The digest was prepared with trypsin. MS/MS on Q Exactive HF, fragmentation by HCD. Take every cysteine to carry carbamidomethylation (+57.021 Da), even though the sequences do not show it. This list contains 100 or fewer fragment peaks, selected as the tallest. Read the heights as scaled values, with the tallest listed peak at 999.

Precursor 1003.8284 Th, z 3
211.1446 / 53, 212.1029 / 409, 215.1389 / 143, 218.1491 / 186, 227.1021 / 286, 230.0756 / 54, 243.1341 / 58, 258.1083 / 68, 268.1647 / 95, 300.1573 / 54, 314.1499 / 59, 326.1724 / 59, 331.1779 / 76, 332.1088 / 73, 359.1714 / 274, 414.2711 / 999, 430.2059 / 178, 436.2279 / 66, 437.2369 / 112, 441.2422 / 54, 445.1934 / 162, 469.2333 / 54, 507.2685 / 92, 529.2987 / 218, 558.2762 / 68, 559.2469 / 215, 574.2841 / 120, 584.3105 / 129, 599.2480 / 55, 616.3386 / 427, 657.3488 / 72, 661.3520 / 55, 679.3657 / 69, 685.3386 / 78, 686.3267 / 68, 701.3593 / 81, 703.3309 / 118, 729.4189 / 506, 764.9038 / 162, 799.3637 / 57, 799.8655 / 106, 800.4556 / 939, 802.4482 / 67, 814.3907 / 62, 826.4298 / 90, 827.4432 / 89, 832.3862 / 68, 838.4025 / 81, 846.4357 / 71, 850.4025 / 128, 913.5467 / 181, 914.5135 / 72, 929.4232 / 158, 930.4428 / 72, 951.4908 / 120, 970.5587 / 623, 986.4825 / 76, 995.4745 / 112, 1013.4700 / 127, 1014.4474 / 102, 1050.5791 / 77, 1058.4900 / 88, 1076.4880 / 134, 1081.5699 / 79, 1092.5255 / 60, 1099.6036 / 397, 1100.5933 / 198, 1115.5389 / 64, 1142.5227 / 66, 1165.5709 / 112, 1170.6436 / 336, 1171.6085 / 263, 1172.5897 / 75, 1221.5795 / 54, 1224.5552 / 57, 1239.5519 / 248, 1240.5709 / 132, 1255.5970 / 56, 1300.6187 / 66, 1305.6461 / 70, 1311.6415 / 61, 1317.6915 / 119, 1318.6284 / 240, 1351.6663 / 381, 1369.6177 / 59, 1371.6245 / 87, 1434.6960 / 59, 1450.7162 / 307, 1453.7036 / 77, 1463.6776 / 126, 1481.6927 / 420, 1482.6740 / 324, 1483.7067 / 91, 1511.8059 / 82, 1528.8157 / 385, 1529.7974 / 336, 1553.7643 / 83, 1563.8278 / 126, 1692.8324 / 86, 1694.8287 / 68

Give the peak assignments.
y2	218.1491
y4	414.2711
y5	529.2987
y6	616.3386
y7	729.4189
y8	800.4556
y9	913.5467
y10	970.5587
y11	1099.6036
y12	1170.6436
y13	1317.6915
y15	1528.8157
y15++	764.9038
y16++	846.4357
y20++	1092.5255
b2	243.1341
b4	469.2333
b6	679.3657
b7	826.4298
b11	1318.6284
b12	1481.6927
y6-NH3++	300.1573
y11-H2O	1081.5699
b6-H2O	661.3520
b11-H2O	1300.6187
b12-H2O	1463.6776
a2	215.1389
LP internal	211.1446
PN internal	212.1029
PE internal	227.1021
AEG internal	258.1083
PVA internal	268.1647
PNF internal	359.1714
PNFA internal	430.2059
LPEP internal	437.2369
PLFTD internal	574.2841
PEPLF internal	584.3105
PLFTDE internal	703.3309

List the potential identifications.
1) ELPEPLFTDEFYPNFAEGIALSDPVAK - secure, 99%

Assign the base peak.
m/z 414.2711 is labelled y4, which refers to the last 4 residues (PVAK), charge 1+.